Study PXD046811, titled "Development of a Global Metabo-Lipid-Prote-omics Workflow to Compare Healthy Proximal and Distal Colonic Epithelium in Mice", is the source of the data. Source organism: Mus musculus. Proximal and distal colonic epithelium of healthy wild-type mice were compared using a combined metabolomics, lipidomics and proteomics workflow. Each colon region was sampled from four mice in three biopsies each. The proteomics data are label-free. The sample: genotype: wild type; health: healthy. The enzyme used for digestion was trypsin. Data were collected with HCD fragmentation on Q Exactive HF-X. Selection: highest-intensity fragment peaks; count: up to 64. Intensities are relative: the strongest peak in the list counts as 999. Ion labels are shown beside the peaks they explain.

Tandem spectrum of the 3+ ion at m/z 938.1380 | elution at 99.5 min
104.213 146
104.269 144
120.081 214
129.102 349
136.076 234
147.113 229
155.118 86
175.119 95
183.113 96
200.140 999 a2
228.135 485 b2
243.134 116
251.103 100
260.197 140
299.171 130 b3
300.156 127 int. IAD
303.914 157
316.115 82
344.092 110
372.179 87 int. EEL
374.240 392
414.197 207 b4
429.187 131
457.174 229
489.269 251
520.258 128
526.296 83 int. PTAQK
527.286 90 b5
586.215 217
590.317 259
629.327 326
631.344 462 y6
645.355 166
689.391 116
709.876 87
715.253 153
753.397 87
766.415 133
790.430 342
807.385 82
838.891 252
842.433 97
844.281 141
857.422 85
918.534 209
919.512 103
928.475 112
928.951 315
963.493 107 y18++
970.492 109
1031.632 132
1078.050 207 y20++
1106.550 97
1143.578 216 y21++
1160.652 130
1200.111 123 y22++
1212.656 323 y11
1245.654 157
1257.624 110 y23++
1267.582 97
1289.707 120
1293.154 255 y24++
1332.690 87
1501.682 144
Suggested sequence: NIADLMTQAGVEELDPENKIPTAQKS
ID confidence: very likely, 90%
Modified residues: none
Chemical formula: C119H198N32O44S
Matched intensity: 34%
Bonds covered: 8 of 25
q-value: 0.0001
Protein match: Heat shock factor-binding protein 1 (Hsbp1, Q9CQZ1)
Location: 51-76
Organism: Mus musculus
Precursor neutral mass: 2811.392 Da
Residues whose order the peaks leave open: N1-I2, T7-Q8, A9-D15, P16-I20, P21-S26